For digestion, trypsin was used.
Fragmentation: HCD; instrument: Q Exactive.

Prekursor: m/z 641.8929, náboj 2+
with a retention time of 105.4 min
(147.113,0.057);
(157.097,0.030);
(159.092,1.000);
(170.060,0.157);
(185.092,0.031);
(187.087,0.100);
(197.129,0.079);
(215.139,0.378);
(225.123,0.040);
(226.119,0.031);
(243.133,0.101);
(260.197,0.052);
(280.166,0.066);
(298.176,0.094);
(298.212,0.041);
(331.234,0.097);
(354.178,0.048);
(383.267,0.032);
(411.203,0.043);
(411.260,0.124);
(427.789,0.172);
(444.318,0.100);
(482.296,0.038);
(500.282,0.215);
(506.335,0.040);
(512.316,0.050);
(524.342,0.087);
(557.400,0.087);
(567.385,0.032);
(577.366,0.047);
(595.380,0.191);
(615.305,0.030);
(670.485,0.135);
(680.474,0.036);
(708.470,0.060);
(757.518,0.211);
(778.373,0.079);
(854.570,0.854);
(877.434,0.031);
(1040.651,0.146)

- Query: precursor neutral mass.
  1281.771 Da, found by subtracting 1.00728 from the m/z and multiplying the difference by 2.

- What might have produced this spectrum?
  1. EIWPSLLLALK (prob. 99%)

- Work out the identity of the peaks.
  147.113  y1
260.197  y2
331.234  y3
444.318  y4
557.400  y5
670.485  y6
757.518  y7
854.570  y8
427.789  y8^2+
1040.651  y9
577.366  y10^2+
243.133  b2
512.316  y9-NH3^2+
225.123  b2-H2O
411.203  b3-H2O
215.139  a2
157.097  int. PS-CO
185.092  int. PS
280.166  int. PSL-H2O
298.176  int. PSL
298.212  int. LLA
411.260  int. PSLL
524.342  int. PSLLL
595.380  int. PSLLLA
159.092  immonium W

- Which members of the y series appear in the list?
  y1, y2, y3, y4, y5, y6, y7, y8, y9 and y10.